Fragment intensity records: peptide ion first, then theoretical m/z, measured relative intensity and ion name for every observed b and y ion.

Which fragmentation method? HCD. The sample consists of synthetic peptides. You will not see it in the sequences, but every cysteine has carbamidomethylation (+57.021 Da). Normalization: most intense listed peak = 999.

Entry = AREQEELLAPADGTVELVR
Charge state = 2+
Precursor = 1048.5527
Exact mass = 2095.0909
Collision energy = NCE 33
| m/z | RA | Annotation |
| ----- | ----- | ----- |
| 175.119 | 499 | y1 |
| 228.146 | 68 | b2 |
| 274.187 | 69 | y2 |
| 357.188 | 96 | b3 |
| 387.271 | 210 | y3 |
| 485.247 | 46 | b4 |
| 520.772 | 44 | b9++ |
| 614.289 | 94 | b5 |
| 615.382 | 43 | y5 |
| 743.332 | 189 | b6 |
| 773.452 | 999 | y7 |
| 856.416 | 112 | b7 |
| 888.479 | 58 | y8 |
| 969.500 | 252 | b8 |
| 1040.537 | 570 | b9 |
| 1056.568 | 567 | y10 |
| 1127.605 | 267 | y11 |
| 1208.627 | 51 | b11 |
| 1240.690 | 180 | y12 |
| 1323.654 | 672 | b12 |
| 1353.774 | 102 | y13 |
| 1481.723 | 51 | b14 |
| 1482.816 | 72 | y14 |
| 1611.859 | 60 | y15 |
| 1709.834 | 55 | b16 |
| 1868.960 | 73 | y17 |

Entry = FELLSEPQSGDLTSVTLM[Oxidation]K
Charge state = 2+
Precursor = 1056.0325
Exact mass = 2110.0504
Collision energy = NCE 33
| m/z | RA | Annotation |
| ----- | ----- | ----- |
| 147.113 | 62 | y1 |
| 277.118 | 999 | b2 |
| 294.148 | 183 | y2 |
| 390.202 | 647 | b3 |
| 407.232 | 119 | y3 |
| 503.286 | 41 | b4 |
| 508.280 | 218 | y4 |
| 694.380 | 130 | y6 |
| 696.856 | 60 | y13++ |
| 795.428 | 129 | y7 |
| 908.512 | 56 | y8 |
| 1080.561 | 72 | y10 |
| 1167.593 | 102 | y11 |
| 1392.704 | 462 | y13 |
| 1608.779 | 82 | y15 |

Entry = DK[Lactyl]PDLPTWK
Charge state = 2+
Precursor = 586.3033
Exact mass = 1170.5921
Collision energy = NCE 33
| m/z | RA | Annotation |
| ----- | ----- | ----- |
| 147.113 | 153 | y1 |
| 266.150 | 42 | y4++ |
| 316.150 | 200 | b2 |
| 333.192 | 122 | y2 |
| 413.203 | 15 | b3 |
| 428.732 | 147 | y7++ |
| 434.240 | 43 | y3 |
| 528.790 | 12 | y8++ |
| 531.293 | 558 | y4 |
| 641.314 | 23 | b5 |
| 644.377 | 369 | y5 |
| 759.404 | 128 | y6 |
| 856.456 | 999 | y7 |

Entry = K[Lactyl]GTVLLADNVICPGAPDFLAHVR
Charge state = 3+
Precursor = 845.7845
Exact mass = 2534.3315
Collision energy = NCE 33
| m/z | RA | Annotation |
| ----- | ----- | ----- |
| 175.119 | 105 | y1 |
| 258.145 | 108 | b2 |
| 274.187 | 37 | y2 |
| 342.718 | 13 | b6++ |
| 359.193 | 140 | b3 |
| 371.722 | 11 | y6++ |
| 378.237 | 18 | b7++ |
| 411.246 | 40 | y3 |
| 429.235 | 8 | y7++ |
| 435.750 | 11 | b8++ |
| 458.261 | 39 | b4 |
| 477.761 | 135 | y8++ |
| 482.283 | 91 | y4 |
| 492.772 | 8 | b9++ |
| 513.280 | 95 | y9++ |
| 542.306 | 79 | b10++ |
| 571.345 | 83 | b5 |
| 590.317 | 156 | y11++ |
| 595.367 | 49 | y5 |
| 684.429 | 98 | b6 |
| 742.436 | 221 | y6 |
| 755.466 | 60 | b7 |
| 755.900 | 10 | b14++ |
| 857.463 | 68 | y7 |
| 870.493 | 77 | b8 |
| 954.516 | 677 | y8 |
| 984.536 | 170 | b9 |
| 1025.553 | 82 | y9 |
| 1063.054 | 9 | b20++ |
| 1082.574 | 169 | y10 |
| 1083.604 | 224 | b10 |
| 1179.627 | 999 | y11 |
| 1196.688 | 29 | b11 |

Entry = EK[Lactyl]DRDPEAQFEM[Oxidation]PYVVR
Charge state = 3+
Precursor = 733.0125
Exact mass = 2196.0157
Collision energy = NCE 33
| m/z | RA | Annotation |
| ----- | ----- | ----- |
| 175.119 | 393 | y1 |
| 274.187 | 112 | y2 |
| 301.151 | 71 | b4++ |
| 317.190 | 110 | y5++ |
| 330.166 | 62 | b2 |
| 358.664 | 18 | b5++ |
| 373.256 | 113 | y3 |
| 390.707 | 56 | y6++ |
| 407.190 | 32 | b6++ |
| 445.193 | 35 | b3 |
| 471.712 | 96 | b7++ |
| 507.230 | 110 | b8++ |
| 528.763 | 15 | y8++ |
| 536.319 | 72 | y4 |
| 571.260 | 108 | b9++ |
| 601.294 | 39 | b4 |
| 633.372 | 999 | y5 |
| 644.794 | 49 | b10++ |
| 716.321 | 232 | b5 |
| 780.407 | 267 | y6 |
| 813.374 | 47 | b6 |
| 909.450 | 279 | y7 |
| 942.416 | 388 | b7 |
| 1013.453 | 348 | b8 |
| 1034.494 | 21 | y16++ |
| 1056.518 | 214 | y8 |
| 1141.512 | 373 | b9 |
| 1184.577 | 46 | y9 |
| 1255.614 | 22 | y10 |
| 1288.580 | 49 | b10 |
| 1417.623 | 48 | b11 |

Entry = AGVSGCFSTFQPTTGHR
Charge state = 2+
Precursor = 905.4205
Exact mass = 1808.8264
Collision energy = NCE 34
| m/z | RA | Annotation |
| ----- | ----- | ----- |
| 129.066 | 20 | b2 |
| 175.119 | 275 | y1 |
| 228.134 | 75 | b3 |
| 312.178 | 47 | y2 |
| 315.166 | 52 | b4 |
| 369.199 | 93 | y3 |
| 372.188 | 39 | b5 |
| 470.247 | 65 | y4 |
| 571.295 | 48 | y5 |
| 668.347 | 999 | y6 |
| 791.857 | 34 | y14++ |
| 796.406 | 262 | y7 |
| 943.474 | 358 | y8 |
| 1044.522 | 309 | y9 |
| 1131.554 | 499 | y10 |
| 1278.623 | 382 | y11 |
| 1438.653 | 99 | y12 |
| 1495.675 | 186 | y13 |
| 1582.707 | 112 | y14 |

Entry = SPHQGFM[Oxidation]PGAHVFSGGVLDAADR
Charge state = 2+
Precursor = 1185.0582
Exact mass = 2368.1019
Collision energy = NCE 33
| m/z | RA | Annotation |
| ----- | ----- | ----- |
| 175.119 | 417 | y1 |
| 322.151 | 153 | b3 |
| 432.220 | 797 | y4 |
| 450.210 | 84 | b4 |
| 547.247 | 119 | y5 |
| 784.894 | 263 | y16++ |
| 873.442 | 140 | y9 |
| 960.457 | 223 | y19++ |
| 960.474 | 223 | y10 |
| 1026.446 | 271 | b10 |
| 1093.016 | 384 | y21++ |
| 1107.543 | 400 | y11 |
| 1206.611 | 274 | y12 |
| 1343.670 | 303 | y13 |
| 1471.729 | 168 | y15 |
| 1568.782 | 999 | y16 |

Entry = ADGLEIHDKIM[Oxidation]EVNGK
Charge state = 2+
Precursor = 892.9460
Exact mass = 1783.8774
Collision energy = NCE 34
| m/z | RA | Annotation |
| ----- | ----- | ----- |
| 147.113 | 183 | y1 |
| 187.071 | 488 | b2 |
| 204.134 | 341 | y2 |
| 244.093 | 42 | b3 |
| 318.177 | 859 | y3 |
| 357.177 | 41 | b4 |
| 486.219 | 218 | b5 |
| 546.288 | 999 | y5 |
| 599.304 | 182 | b6 |
| 771.403 | 127 | y13++ |

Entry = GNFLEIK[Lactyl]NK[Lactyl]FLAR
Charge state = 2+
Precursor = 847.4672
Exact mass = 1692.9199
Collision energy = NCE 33
| m/z | RA | Annotation |
| ----- | ----- | ----- |
| 172.072 | 445 | b2 |
| 175.119 | 244 | y1 |
| 246.156 | 218 | y2 |
| 319.140 | 564 | b3 |
| 359.240 | 165 | y3 |
| 432.224 | 63 | b4 |
| 506.309 | 237 | y4 |
| 510.795 | 29 | y7++ |
| 561.267 | 76 | b5 |
| 567.338 | 20 | y8++ |
| 674.351 | 20 | b6 |
| 706.425 | 159 | y5 |
| 820.468 | 570 | y6 |
| 1020.584 | 927 | y7 |
| 1133.668 | 801 | y8 |
| 1188.626 | 10 | b9 |
| 1262.710 | 999 | y9 |
| 1375.794 | 322 | y10 |
| 1522.863 | 41 | y11 |